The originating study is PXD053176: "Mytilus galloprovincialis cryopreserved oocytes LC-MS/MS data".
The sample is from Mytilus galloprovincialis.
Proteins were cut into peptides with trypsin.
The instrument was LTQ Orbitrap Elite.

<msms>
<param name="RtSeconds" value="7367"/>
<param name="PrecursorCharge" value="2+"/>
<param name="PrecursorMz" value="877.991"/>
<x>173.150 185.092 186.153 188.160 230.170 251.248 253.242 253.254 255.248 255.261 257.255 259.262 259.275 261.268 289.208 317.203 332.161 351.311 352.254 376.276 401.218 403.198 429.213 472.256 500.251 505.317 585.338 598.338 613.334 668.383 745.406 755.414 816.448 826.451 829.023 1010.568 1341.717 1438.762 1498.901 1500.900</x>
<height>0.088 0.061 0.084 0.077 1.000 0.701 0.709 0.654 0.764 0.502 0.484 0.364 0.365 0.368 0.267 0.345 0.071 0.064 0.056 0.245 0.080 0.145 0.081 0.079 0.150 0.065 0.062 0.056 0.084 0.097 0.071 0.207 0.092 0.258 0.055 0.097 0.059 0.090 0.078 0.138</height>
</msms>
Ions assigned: tag ion = 230.170; b1 = 317.203; a1 = 289.208; y5 = 826.451; y1 = 376.276; y4 = 755.414; int PPSFA = 500.251; int PSFA = 403.198; y3 = 668.383; y7 = 1010.568; b6 = 816.448; y11 = 1438.762; int PPSFAI = 613.334; int PPSF = 429.213; int PSF = 332.161; b5 = 745.406; y2 = 505.317; y10 = 1341.717; b4 = 598.338
First choice: [TMT6plex]-SPPSFAIASYEK[TMT6plex] [very high, 99%]
Modifications: a TMT 6/10/11-plex tag on the N-terminus and a TMT 6/10/11-plex tag on K12
Monoisotopic mass: 1753.9656 Da
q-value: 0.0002
Protein: Cadherin domain-containing protein (MGAL_10B028707, A0A8B6GLY9)
Position in protein: 348-359
Protein's organism: Mytilus galloprovincialis
Neutral mass: 1753.967 Da
Order taken from the database: P3-S4